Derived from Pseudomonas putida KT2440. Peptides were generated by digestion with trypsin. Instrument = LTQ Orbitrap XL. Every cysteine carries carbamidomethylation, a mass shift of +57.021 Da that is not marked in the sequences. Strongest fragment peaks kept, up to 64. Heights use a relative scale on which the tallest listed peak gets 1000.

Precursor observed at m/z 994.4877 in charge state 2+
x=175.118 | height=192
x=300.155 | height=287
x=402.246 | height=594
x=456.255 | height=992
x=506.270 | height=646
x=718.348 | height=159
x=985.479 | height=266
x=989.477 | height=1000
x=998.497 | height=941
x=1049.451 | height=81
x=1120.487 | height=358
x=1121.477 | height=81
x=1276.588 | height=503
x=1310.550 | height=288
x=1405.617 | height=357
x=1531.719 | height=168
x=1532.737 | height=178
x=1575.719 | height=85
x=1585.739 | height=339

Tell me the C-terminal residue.
Arginine (R)

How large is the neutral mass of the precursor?
M = (m/z − 1.00728) × 2 = 1986.961 Da.

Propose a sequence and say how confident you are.
EGLLGLEGVADSEPDPYAR
Confidence in the match: highly likely, 90%
Lower-ranked matches: none in contention

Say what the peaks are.
175.118 is y1+; 506.270 is y4+; 718.348 is y6+; 1049.451 is y9+; 1120.487 is y10+; 1405.617 is y13+; 1575.719 is y15+; 300.155 is b3+; 985.479 is precursor-H2O++

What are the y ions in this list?
y1, y4, y6, y9, y10, y13 and y15.

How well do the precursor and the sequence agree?
Referenced to the computed m/z of 994.4840, the error is +3.7 ppm.